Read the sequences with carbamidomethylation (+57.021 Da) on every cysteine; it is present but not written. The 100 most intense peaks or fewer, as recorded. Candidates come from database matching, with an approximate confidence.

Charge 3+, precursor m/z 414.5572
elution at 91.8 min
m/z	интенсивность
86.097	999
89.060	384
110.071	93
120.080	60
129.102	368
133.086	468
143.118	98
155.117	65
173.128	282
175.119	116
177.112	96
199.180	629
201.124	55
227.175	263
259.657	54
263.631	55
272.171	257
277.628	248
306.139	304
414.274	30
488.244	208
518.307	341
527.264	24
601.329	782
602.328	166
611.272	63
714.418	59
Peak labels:
* 175.119 = y1
* 518.307 = y4
* 259.657 = y4^2
* 277.628 = b4^2
* 611.272 = b5
* 306.139 = b5^2
* 86.097 = Imm-L/I
* 110.071 = Imm-H
* 120.080 = Imm-F
First choice: RMEHGLPFVR, probability 90%
Elemental formula: C55H88N18O13S
Share of listed intensity explained: 35%
Protein: Riboflavin biosynthesis protein RibD (ribD, Q88QH9)
Protein's organism: Pseudomonas putida
Neutral mass: 1240.650 Da
Order not shown by the fragments: R1-H4, P7-V9

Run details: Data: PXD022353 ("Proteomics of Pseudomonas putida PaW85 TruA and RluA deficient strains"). Species of origin: Pseudomonas putida KT2440. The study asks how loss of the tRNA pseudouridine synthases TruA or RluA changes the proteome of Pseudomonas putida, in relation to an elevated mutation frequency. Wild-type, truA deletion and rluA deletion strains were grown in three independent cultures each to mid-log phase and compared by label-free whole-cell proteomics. Cleaved with trypsin. Tandem mass spectra were obtained on LTQ Orbitrap XL.